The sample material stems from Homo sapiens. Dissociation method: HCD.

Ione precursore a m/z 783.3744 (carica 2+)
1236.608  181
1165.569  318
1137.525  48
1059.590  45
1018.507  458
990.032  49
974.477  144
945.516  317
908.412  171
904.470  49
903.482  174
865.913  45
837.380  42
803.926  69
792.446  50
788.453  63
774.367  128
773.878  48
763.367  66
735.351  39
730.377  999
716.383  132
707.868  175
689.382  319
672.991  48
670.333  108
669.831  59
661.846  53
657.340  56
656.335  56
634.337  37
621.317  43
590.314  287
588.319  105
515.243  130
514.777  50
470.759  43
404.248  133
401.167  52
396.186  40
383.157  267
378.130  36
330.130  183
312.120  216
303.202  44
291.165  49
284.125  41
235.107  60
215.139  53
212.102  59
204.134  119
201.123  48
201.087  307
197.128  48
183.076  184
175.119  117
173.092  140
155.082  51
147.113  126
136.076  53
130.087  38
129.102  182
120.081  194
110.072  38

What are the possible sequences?
  EAEAFDDVVGETVGK, 0.90

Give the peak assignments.
y10 1018.507, y7 689.382, y11 1165.569, b2 201.087, y6 590.314, b4-H2O 383.157, b3-H2O 312.120, imm(F) 120.081, b2-H2O 183.076, b3 330.130, y1-H2O 129.102, y12 1236.608, y9 903.482, a2 173.092, y4 404.248, p-H2O 2+ 774.367, y1 147.113, y2 204.134, y8 788.453, b4 401.167, int. TV 201.123, y3 303.202, y1-NH3 130.087, int. FDD 378.130

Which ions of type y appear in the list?
y1, y2, y3, y4, y6, y7, y8, y9, y10, y11 and y12.

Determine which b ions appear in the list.
b2, b3 and b4.

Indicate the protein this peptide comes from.
Microtubule-associated protein 4 (MAP4, P27816), residues 30 to 44.

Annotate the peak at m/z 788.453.
The ion y8 accounts for m/z 788.453: the last 8 residues (VVGETVGK), charge 1+.